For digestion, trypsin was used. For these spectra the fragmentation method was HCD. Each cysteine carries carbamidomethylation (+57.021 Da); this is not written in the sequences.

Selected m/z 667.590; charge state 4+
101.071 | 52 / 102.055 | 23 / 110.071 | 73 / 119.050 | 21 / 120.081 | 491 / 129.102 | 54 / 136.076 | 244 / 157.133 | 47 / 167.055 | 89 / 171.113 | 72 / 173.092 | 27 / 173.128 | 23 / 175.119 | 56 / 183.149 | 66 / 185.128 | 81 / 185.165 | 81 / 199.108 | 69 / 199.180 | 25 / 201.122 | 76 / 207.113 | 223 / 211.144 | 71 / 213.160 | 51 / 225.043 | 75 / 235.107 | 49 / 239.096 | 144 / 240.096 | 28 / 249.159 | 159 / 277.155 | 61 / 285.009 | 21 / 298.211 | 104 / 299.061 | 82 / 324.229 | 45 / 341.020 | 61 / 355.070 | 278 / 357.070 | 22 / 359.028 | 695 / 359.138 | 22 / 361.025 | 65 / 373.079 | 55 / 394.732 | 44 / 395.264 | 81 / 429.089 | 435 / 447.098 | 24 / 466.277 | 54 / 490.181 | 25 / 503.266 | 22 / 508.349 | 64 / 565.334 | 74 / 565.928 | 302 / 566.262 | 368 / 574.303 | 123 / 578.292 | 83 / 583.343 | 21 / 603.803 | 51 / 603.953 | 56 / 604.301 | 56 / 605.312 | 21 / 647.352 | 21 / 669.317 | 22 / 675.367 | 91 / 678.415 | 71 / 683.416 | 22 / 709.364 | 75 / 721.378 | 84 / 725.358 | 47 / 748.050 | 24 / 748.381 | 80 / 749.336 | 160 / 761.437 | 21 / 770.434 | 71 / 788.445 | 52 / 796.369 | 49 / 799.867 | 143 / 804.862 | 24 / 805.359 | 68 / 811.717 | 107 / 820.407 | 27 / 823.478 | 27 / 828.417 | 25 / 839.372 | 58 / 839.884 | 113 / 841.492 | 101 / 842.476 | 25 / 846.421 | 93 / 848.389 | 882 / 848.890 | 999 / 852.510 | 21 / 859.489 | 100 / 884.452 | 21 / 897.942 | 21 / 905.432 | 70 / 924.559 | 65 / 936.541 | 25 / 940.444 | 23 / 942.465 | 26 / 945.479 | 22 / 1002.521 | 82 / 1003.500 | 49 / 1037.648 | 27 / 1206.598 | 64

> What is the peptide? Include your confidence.
LYSTPLLAIPTCMGFGVHQDKYR [very strong, 99%]

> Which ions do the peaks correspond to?
y1 at 175.119, y3 at 466.277, y5 at 709.364, y6 at 846.421, y7 at 945.479, y8 at 1002.521, y10 at 1206.598, y10^2 at 603.803, y11^2 at 669.317, y12^2 at 749.336, y13^2 at 799.867, y14^2 at 848.389, y14^3 at 565.928, y16^2 at 940.444, b2 at 277.155, b6 at 675.367, b7 at 788.445, b8 at 859.489, y6-H2O at 828.417, y14-H2O^2 at 839.372, y14-NH3^2 at 839.884, b7-H2O at 770.434, b8-H2O at 841.492, a2 at 249.159, LLA internal at 298.211, PLL internal at 324.229, PTC internal at 359.138, PLLA internal at 395.264, PTCM internal at 490.181, PLLAI internal at 508.349, Imm-Q at 101.071, Imm-H at 110.071, Imm-F at 120.081, Imm-Y at 136.076, y14^3 iso1 at 566.262, y10^2 iso1 at 604.301, y14^2 iso1 at 848.890

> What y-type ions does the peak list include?
y1, y3, y5, y6, y7, y8, y10, y11, y12, y13, y14 and y16.